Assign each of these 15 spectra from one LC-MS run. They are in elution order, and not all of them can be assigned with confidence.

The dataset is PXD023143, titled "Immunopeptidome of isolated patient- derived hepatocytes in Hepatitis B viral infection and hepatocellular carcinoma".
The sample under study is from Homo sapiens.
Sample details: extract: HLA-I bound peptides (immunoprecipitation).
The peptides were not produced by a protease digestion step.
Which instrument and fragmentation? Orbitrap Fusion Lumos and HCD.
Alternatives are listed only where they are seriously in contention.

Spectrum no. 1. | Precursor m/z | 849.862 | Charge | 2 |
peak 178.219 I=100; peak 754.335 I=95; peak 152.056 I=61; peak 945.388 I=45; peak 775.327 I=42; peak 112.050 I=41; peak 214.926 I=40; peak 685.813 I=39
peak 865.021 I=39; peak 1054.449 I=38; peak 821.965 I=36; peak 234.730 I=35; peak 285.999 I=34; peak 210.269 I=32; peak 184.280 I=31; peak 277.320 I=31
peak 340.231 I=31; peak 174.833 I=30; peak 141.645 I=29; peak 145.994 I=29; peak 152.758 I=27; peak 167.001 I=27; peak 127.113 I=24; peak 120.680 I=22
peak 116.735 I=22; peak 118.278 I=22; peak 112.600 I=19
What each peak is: no assignments
Peptide: unknown

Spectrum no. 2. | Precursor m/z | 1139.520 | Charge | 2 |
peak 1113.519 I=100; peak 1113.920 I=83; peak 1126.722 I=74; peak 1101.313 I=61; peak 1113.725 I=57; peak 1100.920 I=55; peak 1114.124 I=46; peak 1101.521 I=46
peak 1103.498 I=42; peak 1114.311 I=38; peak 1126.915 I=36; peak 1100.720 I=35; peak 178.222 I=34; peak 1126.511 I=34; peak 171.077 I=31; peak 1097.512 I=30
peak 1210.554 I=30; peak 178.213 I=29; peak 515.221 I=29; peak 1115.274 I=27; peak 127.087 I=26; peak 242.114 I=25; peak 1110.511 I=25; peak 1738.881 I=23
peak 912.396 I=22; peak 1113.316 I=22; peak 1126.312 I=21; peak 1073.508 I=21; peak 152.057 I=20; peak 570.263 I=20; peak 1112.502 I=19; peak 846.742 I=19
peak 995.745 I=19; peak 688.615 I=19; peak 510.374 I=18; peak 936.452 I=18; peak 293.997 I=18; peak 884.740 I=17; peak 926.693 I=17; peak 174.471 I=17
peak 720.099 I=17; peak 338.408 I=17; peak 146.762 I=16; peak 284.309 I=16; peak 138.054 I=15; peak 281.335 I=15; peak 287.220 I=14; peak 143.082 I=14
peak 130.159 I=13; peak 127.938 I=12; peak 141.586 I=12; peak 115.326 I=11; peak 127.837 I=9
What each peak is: no assignments
Peptide: no reliable match

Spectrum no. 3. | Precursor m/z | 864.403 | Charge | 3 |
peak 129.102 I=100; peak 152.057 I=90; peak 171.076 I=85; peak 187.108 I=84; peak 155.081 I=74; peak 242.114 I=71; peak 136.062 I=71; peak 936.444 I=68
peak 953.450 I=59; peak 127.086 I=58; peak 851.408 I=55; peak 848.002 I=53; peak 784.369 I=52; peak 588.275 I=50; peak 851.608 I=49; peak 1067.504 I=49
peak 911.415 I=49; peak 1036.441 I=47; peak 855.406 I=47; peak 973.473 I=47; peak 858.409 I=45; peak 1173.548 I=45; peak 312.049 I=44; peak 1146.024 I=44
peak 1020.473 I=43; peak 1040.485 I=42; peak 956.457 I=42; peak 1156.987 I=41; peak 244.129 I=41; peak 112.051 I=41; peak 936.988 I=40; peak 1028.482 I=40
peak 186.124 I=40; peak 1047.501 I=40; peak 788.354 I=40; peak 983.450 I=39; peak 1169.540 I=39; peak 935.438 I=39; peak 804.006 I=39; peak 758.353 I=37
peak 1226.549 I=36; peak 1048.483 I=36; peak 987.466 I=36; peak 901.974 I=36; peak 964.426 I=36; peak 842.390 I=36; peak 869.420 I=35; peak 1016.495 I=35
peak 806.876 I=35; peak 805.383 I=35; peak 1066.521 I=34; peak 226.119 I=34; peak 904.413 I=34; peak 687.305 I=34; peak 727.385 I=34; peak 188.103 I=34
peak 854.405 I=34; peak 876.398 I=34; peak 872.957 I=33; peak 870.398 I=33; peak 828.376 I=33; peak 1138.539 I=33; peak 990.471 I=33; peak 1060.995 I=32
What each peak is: no assignments
Peptide: no peptide assigned

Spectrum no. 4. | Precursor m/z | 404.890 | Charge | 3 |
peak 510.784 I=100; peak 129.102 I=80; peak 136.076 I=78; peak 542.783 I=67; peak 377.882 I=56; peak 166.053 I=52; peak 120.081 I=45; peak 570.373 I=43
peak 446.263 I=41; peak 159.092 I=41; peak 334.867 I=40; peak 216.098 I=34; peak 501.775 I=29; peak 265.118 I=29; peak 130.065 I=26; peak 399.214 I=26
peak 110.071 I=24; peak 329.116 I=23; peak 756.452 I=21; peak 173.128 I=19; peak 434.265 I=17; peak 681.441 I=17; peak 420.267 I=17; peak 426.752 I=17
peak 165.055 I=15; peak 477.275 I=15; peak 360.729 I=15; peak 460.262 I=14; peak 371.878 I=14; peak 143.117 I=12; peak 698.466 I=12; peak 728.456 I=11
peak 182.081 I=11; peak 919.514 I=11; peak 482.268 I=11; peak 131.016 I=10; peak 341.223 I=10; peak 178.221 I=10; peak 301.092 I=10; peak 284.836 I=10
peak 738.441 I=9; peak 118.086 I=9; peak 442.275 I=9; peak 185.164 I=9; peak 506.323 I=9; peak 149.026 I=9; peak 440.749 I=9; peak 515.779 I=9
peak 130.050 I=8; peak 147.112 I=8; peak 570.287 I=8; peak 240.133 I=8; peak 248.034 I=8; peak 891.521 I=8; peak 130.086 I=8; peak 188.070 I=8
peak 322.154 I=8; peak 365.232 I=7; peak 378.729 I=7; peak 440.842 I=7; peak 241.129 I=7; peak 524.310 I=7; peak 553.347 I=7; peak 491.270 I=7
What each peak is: immonium Y at 136.076; immonium W at 159.092; y1 at 166.053; y2-CH4SO at 265.118; y2 at 329.116; b6-NH3(2+) at 341.223; precursor-NH3(3+) at 399.214; b7-NH3(2+) at 434.265; TRLA internal at 442.275; y8-CH4SO(2+) at 510.784; b8(2+) at 524.310; y8(2+) at 542.783; b5-NH3 at 553.347; b5 at 570.373; b6-NH3 at 681.441; b6 at 698.466; y7-CH4SO at 919.514
Peptide: KTRLAKWYM[Oxidation]
Est. probability: 95%
Formula: C56H89N15O13S

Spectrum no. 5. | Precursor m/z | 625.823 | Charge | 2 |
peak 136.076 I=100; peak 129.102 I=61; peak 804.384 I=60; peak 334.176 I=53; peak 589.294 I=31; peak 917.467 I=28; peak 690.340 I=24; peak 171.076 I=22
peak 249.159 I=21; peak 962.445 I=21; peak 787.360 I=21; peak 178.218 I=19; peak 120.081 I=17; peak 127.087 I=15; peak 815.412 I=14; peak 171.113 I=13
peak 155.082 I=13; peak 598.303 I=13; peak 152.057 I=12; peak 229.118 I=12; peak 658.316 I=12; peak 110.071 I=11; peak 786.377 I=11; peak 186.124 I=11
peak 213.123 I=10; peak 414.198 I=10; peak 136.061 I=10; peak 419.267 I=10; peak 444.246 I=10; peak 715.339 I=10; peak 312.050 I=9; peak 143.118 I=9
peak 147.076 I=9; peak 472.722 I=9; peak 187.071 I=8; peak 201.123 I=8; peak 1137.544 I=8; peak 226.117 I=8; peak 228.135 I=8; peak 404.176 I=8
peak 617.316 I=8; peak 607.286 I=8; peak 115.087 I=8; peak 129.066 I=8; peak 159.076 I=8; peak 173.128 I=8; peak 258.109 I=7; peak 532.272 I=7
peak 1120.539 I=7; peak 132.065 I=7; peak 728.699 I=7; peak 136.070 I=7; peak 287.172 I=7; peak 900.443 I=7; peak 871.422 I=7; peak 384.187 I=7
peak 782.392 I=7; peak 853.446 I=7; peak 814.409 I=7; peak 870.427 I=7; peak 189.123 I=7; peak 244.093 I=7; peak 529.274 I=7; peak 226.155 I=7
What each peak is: y2-H2O at 129.066; immonium Y at 136.076; a2 at 143.118; y2 at 147.076; TG internal at 159.076; b2 at 171.113; GK internal at 186.124; EG internal at 187.071; IN internal at 228.135; y3-H2O at 258.109; TGK internal at 287.172; b3 at 334.176; y4 at 404.176; y5 at 532.272; y6 at 589.294; y7 at 690.340; y8-H2O at 786.377; y8-NH3 at 787.360; y8 at 804.384; y9-NH3 at 900.443; y9 at 917.467; y11 at 1137.544
Peptide: LGYINTGKQEGA
Est. probability: 99%
Formula: C54H87N15O19

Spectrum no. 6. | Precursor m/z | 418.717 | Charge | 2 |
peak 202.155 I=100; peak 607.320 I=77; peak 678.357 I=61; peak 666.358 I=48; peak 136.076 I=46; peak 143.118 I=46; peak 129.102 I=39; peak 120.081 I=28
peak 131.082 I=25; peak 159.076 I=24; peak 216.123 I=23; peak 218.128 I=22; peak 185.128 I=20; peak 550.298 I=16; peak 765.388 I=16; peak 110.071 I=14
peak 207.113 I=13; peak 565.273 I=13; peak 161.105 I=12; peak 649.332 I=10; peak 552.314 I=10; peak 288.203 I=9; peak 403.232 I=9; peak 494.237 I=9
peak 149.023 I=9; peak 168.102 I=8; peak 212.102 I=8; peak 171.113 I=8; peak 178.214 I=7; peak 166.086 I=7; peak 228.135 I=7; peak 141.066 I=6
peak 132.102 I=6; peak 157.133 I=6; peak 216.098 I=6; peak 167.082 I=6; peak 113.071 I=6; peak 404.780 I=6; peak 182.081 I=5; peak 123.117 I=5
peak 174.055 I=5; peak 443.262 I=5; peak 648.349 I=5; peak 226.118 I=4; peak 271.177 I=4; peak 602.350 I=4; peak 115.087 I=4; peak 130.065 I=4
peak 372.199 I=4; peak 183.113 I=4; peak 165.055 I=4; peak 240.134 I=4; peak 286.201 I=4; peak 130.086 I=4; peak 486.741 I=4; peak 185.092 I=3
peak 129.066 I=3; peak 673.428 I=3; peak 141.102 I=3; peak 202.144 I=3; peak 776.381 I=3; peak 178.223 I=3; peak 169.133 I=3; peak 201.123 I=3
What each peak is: immonium F at 120.081; a2 at 131.082; y1 at 132.102; b2-H2O at 141.066; b2 at 159.076; b3-H2O at 212.102; SAG internal at 216.098; y2-NH3 at 271.177; y2 at 288.203; y3 at 403.232; y4 at 550.298; y5 at 607.320; y6 at 678.357; y7 at 765.388
Peptide: ASAGFDRL
Est. probability: 99%
Formula: C36H57N11O12

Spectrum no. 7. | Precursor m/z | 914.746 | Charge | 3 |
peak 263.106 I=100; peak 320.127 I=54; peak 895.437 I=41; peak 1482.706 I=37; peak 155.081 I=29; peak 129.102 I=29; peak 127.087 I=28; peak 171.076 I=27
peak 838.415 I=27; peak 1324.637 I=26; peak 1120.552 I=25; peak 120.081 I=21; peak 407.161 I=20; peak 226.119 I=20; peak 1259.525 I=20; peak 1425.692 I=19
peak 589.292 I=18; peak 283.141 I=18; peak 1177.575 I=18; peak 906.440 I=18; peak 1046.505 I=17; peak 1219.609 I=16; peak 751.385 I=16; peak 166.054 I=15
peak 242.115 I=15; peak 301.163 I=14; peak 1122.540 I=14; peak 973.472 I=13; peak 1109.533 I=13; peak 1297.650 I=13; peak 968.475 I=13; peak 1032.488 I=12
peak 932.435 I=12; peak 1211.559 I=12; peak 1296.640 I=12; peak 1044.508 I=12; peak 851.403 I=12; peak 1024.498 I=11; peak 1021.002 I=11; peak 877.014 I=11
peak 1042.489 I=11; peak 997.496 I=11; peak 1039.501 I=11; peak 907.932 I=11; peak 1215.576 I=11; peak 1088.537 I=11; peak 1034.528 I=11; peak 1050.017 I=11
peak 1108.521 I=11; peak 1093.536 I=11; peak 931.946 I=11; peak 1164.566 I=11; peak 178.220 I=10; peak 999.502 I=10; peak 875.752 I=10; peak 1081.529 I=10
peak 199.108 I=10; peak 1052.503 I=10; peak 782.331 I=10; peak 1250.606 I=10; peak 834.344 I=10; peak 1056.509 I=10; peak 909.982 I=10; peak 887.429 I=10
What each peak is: no assignments
Peptide: no reliable match

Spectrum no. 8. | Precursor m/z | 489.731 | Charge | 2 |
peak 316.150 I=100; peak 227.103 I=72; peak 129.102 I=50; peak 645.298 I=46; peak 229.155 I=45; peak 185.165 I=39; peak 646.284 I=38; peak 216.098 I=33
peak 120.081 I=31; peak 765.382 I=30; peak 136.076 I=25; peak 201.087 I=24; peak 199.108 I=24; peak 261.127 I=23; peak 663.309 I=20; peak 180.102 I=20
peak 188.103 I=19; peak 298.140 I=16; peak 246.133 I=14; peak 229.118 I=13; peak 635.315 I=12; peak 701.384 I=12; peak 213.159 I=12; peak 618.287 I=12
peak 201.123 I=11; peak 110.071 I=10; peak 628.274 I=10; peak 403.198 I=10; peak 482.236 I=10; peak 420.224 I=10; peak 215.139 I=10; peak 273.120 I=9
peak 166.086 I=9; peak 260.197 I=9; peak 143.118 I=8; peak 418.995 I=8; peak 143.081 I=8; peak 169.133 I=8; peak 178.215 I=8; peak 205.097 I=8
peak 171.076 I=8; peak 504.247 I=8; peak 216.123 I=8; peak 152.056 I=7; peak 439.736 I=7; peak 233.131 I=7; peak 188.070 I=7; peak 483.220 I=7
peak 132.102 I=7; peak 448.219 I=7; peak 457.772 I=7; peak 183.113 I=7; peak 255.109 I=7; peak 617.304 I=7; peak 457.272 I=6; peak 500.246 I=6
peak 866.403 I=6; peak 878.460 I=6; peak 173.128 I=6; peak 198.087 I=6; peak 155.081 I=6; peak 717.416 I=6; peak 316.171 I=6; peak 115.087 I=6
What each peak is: immonium Y at 136.076; a2 at 188.103; b2-H2O at 198.087; y2-H2O at 201.087; b2 at 216.098; b3-H2O at 255.109; b3 at 273.120; y3-H2O at 298.140; y3 at 316.150; b6-H2O at 482.236; b6-NH3 at 483.220; b6 at 500.246; a7 at 635.315; b7-H2O at 645.298; b7-NH3 at 646.284; b7 at 663.309
Peptide: NTGLGGYPEA
Est. probability: 85%
Lower-ranked matches: other, 15%
Formula: C42H63N11O16

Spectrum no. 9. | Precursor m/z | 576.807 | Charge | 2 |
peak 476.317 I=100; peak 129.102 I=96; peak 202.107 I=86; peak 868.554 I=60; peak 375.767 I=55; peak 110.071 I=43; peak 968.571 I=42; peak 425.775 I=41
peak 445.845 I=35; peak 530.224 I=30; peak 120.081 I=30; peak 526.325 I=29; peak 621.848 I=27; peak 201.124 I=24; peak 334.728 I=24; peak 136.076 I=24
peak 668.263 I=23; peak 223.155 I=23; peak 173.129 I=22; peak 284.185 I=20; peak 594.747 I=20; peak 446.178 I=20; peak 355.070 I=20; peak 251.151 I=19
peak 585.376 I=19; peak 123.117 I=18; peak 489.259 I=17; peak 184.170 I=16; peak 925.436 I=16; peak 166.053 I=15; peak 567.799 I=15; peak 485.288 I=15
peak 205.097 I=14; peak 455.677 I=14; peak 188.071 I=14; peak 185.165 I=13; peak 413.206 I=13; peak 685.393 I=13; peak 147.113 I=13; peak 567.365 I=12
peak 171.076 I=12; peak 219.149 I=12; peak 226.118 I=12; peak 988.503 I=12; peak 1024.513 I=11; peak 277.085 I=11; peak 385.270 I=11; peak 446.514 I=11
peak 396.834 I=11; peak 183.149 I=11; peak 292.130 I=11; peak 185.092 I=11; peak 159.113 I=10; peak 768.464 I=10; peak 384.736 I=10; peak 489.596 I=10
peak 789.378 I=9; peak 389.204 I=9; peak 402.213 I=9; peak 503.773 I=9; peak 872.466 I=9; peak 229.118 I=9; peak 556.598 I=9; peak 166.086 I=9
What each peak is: immonium Y at 136.076; y1 at 205.097; b4-H2O(2+) at 219.149; y2 at 292.130; precursor-H2O(2+) at 567.799; y7 at 925.436; y8 at 1024.513
Peptide: KVNLKYDSW
Est. probability: 70%
Lower-ranked matches: other, 30%

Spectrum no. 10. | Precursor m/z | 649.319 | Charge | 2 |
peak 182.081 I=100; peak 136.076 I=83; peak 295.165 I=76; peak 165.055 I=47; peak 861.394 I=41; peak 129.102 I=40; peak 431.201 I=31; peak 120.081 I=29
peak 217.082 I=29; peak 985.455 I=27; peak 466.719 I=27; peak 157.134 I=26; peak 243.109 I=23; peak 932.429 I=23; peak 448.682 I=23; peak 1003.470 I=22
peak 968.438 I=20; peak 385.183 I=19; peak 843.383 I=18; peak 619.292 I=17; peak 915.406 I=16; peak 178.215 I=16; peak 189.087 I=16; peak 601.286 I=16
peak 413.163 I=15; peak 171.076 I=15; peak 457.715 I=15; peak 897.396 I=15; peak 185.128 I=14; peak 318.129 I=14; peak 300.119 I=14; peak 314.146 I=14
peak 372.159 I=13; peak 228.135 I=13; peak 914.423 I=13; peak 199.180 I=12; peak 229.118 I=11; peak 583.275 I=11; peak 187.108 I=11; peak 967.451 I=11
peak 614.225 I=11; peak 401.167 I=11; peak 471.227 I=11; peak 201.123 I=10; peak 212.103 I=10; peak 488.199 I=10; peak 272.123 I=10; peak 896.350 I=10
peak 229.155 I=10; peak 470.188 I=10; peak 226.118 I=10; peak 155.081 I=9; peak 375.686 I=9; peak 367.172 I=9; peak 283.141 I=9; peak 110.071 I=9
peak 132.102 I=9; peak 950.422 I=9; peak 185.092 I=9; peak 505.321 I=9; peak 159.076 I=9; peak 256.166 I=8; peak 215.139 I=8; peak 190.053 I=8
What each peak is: immonium Y at 136.076; AL-CO internal at 157.134; y1 at 182.081; AL internal at 185.128; a2 at 189.087; SL internal at 201.123; b2 at 217.082; LN internal at 228.135; NQ internal at 243.109; AAL internal at 256.166; y2 at 295.165; b3-H2O at 300.119; NQA internal at 314.146; b3 at 318.129; NQAA internal at 385.183; b4-H2O at 401.167; b5-H2O at 488.199; b6-H2O at 601.286; b6 at 619.292; b8-H2O at 843.383; b8 at 861.394; b9-H2O at 914.423; b9-NH3 at 915.406; b9 at 932.429; b10-H2O at 985.455; b10 at 1003.470
Peptide: TDTTSLNQAALY
Est. probability: 99%
Formula: C55H88N14O22

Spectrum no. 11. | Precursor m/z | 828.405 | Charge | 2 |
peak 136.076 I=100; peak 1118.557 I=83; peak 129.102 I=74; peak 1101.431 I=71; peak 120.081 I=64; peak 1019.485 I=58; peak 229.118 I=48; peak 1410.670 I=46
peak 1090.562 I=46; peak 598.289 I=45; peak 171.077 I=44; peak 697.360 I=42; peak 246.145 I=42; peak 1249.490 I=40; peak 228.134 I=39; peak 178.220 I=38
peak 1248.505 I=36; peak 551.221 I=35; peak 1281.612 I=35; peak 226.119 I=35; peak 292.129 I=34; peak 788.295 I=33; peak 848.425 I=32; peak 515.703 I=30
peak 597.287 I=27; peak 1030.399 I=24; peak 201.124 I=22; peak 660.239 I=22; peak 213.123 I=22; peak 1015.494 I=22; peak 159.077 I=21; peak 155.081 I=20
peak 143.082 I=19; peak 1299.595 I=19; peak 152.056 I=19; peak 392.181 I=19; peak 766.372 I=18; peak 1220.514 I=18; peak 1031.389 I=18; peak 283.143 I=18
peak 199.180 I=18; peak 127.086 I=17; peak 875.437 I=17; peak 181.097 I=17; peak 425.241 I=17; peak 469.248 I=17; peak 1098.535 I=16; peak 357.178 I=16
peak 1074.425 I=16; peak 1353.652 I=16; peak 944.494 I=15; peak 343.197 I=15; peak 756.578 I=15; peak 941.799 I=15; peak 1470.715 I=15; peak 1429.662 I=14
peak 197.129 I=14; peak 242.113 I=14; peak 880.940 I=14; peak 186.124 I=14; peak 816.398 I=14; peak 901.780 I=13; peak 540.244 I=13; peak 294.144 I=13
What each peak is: immonium Y at 136.076; b3-H2O at 226.119; y2-H2O at 228.134; y2-NH3 at 229.118; y2 at 246.145; y3-H2O at 357.178; VYE internal at 392.181; b8 at 848.425; b10 at 1019.485; a11 at 1090.562; b11 at 1118.557; b12 at 1281.612; y11 at 1299.595; b13 at 1410.670
Peptide: GSVLGRYDGNVYENL
Est. probability: 90%
Formula: C72H110N20O25

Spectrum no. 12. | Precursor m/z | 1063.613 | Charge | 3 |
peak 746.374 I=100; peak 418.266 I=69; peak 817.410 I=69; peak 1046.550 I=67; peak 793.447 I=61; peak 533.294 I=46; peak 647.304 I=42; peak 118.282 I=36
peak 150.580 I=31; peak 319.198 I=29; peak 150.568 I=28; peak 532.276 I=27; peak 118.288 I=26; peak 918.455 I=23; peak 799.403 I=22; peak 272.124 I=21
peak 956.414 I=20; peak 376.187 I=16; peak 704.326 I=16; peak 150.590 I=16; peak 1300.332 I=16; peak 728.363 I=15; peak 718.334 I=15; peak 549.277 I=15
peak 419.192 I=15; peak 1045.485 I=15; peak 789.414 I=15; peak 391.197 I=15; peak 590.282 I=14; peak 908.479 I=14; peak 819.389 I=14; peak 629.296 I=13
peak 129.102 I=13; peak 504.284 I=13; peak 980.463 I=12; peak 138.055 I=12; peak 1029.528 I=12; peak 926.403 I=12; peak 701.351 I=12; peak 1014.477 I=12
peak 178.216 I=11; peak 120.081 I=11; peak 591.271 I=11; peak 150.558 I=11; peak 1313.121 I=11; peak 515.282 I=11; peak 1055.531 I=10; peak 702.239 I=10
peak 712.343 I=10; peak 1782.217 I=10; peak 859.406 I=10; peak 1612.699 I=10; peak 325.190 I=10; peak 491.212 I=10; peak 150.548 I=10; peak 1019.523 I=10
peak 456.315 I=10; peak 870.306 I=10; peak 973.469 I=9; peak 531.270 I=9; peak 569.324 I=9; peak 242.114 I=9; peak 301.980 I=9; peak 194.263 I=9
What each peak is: no assignments
Peptide: not identified

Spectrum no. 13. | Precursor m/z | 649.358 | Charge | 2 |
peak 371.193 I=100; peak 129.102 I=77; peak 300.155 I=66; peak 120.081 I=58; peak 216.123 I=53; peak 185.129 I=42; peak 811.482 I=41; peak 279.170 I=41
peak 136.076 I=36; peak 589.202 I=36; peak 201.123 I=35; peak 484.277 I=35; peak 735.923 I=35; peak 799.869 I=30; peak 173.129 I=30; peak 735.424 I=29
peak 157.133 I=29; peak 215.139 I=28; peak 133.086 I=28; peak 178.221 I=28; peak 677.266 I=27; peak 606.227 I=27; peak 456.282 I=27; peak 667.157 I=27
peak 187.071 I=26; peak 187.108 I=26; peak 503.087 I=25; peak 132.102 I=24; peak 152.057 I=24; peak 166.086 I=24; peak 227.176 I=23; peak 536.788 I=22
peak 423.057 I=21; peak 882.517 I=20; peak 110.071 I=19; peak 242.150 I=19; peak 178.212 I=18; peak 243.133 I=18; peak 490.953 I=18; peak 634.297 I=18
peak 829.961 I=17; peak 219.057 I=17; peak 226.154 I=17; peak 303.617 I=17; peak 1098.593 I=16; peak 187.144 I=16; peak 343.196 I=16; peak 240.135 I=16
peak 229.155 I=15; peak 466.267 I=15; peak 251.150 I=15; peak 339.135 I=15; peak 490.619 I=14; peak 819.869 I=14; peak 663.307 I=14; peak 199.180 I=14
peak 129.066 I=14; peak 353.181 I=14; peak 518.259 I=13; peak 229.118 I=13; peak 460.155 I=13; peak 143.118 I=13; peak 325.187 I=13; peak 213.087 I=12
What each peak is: no assignments
Peptide: none found

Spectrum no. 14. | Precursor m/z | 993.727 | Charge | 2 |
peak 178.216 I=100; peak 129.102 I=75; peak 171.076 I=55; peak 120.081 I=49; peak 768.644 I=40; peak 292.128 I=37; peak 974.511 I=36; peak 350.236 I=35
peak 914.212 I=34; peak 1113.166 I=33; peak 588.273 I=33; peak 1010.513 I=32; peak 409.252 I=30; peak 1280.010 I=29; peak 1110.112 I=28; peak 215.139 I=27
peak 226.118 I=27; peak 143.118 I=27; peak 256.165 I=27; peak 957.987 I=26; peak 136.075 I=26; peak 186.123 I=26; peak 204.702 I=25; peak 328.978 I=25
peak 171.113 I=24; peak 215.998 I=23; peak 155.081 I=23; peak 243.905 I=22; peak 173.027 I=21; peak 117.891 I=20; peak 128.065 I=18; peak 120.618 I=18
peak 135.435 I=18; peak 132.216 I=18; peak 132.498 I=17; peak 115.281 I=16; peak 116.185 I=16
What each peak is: no assignments
Peptide: unassigned

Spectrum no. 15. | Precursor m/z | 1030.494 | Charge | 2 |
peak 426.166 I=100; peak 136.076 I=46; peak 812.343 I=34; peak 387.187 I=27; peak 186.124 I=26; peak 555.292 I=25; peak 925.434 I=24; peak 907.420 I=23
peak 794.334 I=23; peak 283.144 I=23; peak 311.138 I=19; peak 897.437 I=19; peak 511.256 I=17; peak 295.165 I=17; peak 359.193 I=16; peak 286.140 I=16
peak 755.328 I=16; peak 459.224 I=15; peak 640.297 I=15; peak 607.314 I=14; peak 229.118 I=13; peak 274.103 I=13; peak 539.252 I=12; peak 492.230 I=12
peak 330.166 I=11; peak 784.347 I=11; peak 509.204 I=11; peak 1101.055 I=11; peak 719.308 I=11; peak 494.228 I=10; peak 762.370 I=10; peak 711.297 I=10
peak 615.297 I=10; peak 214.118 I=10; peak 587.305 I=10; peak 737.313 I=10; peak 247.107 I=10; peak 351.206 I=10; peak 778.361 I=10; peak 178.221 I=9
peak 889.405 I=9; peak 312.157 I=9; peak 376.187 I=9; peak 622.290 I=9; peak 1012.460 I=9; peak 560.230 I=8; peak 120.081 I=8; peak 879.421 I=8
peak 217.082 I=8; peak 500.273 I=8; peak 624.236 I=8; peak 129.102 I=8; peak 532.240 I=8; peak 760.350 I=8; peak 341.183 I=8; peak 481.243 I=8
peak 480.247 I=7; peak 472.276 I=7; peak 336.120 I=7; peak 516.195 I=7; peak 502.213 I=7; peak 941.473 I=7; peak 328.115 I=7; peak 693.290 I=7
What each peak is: no assignments
Peptide: unidentified